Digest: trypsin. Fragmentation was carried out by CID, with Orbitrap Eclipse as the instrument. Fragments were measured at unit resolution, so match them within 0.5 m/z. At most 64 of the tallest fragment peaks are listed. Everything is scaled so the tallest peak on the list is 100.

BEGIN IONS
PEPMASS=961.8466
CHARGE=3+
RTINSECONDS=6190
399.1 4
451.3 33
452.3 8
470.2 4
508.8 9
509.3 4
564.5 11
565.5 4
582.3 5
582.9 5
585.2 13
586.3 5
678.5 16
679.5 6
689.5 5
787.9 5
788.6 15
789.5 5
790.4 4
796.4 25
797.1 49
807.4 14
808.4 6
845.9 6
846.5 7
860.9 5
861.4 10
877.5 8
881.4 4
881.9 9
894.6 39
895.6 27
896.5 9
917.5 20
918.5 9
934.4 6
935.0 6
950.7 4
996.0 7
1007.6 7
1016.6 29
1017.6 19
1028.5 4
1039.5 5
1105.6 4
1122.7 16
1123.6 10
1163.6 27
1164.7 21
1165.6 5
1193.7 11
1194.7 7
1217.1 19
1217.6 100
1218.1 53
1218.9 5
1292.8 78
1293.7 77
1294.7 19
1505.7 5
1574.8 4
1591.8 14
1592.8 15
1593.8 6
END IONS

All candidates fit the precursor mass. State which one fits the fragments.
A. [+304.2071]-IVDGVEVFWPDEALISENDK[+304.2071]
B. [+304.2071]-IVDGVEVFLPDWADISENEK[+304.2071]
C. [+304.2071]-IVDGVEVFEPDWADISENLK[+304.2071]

The answer is [+304.2071]-IVDGVEVFEPDWADISENLK[+304.2071], option C. Match counts for b and y ions: 11 for A, 8 for B and 18 for C.

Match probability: 0.99
Fragment matches: 1217.6: b19^2 | 1292.8: b9 | 1293.7: b9 iso1 | 894.6: y5 | 451.3: y1 | 1016.6: b7 | 1163.6: b8 | 895.6: y5 iso1 | 796.4: y11^2 | 1164.7: b8 iso1 | 917.5: b6 | 1017.6: b7 iso1 | 1122.7: y7 | 678.5: y3 | 788.6: b5 | 1592.8: y11 iso1 | 1591.8: y11 | 807.4: y4 | 564.5: y2 | 1193.7: y8 | 1123.6: y7 iso1 | 861.4: y12^2 | 881.9: b13^2 | 918.5: b6 iso1 | 508.8: b7^2 | 452.3: y1 iso1 | 877.5: y5-NH3 | 1194.7: y8 iso1 | 1007.6: y6 | 679.5: y3 iso1 | 935.0: y13^2 | 845.9: b12^2 | 808.4: y4 iso1 | 689.5: b4 | 1105.6: y7-NH3 | 565.5: y2 iso1